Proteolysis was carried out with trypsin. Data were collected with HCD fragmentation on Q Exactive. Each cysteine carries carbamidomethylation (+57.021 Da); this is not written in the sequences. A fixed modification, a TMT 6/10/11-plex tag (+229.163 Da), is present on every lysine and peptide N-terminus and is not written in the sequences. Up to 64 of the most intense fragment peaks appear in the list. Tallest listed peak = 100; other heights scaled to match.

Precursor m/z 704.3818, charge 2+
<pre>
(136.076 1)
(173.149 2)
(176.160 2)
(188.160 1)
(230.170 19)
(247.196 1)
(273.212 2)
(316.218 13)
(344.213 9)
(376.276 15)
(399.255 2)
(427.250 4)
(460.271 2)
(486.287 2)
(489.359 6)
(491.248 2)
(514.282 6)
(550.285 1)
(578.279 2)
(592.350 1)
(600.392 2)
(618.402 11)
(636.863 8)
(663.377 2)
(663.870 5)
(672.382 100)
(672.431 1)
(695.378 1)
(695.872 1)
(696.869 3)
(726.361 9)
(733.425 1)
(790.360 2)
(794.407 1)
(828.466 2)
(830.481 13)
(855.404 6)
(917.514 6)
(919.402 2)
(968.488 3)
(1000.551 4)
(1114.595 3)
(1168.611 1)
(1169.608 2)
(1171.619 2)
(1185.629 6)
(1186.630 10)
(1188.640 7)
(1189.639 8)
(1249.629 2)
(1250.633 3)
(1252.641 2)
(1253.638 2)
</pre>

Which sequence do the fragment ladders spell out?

With m/z 704.3818 and charge 2+, the precursor has a neutral mass of 1406.749 Da.

The y ions, taken from the C-terminus, build up from water plus a proton (19.018):
y1 376.276: +357.258 = K(+229.16)
y2 489.359: +113.083 = L/I
y3 618.402: +129.043 = E
y4 733.425: +115.023 = D
y5 830.481: +97.056 = P
y6 917.514: +87.033 = S
Last y ion to whole peptide (MH+): 490.24 = a gap consistent with C(+57.02) + T, or M(+15.99) + N, after taking off the terminal +229.16

b ladder, starting at 1.007 for a proton, read from the N-terminus:
b1 344.213: +343.206 = N with the terminal +229.16
b2 491.248: +147.035 = M(+15.99)
b3 578.279: +87.031 = S
b5 790.360: +212.081 = a gap consistent with D + P
b6 919.402: +129.042 = E
Subtract the last b ion from the whole peptide (MH+, less water): 470.34 = a gap consistent with K(+229.16) + L/I

Matched to NM[Oxidation]SPDEIK, 1406.748 Da calc. Note that the steps do not separate L from I.

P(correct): 99%
Peak assignments: 230.17: cleaved tag | 316.22: a1 | 344.21: b1 | 376.28: y1 | 427.25: b2-64 | 489.36: y2 | 491.25: b2 | 514.28: b3-64 | 550.29: a3 | 578.28: b3 | 600.39: y3-18 | 618.40: y3 | 672.38: p-64^2 | 695.38: p-18^2 | 695.87: p-17^2 | 726.36: b5-64 | 733.43: y4 | 790.36: b5 | 830.48: y5 | 855.40: b6-64 | 917.51: y6 | 919.40: b6 | 968.49: b7-64 | 1000.55: y7-64